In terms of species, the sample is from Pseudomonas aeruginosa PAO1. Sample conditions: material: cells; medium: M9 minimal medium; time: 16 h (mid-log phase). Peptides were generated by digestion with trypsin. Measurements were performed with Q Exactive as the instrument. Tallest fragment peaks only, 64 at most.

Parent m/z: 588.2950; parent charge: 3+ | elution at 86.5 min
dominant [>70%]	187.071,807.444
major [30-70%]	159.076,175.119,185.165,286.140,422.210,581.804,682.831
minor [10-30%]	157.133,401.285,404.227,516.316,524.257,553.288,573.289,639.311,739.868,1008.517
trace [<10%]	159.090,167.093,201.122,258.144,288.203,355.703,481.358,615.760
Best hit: GEVISDGPSNPH(cam)DILR [90%]
Mods: carbamidomethylation on H12; Theoretical neutral mass: 1761.8646 Da; Mass error: -0.8 ppm; Matched intensity: 78%; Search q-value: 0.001; From protein: DNA-directed RNA polymerase subunit beta' (rpoC, Q9HWC9); Taxon: Pseudomonas aeruginosa; Observed mass: 1761.863 Da; Stretches of unproven order: G1-E2, S9-N10
Assigned peaks:
y6+: 807.44
b2+: 187.07
b3+: 286.14
y10++: 581.80
y12++: 682.83
y1+: 175.12
a2+: 159.08
y3+: 401.29
y10-NH3++: 573.29
y6++: 404.23
y4+: 516.32
y11++: 639.31
y8+: 1008.52
y9++: 553.29
y2+: 288.20
y5++: 355.70
internal-IS: 201.12
a3+: 258.14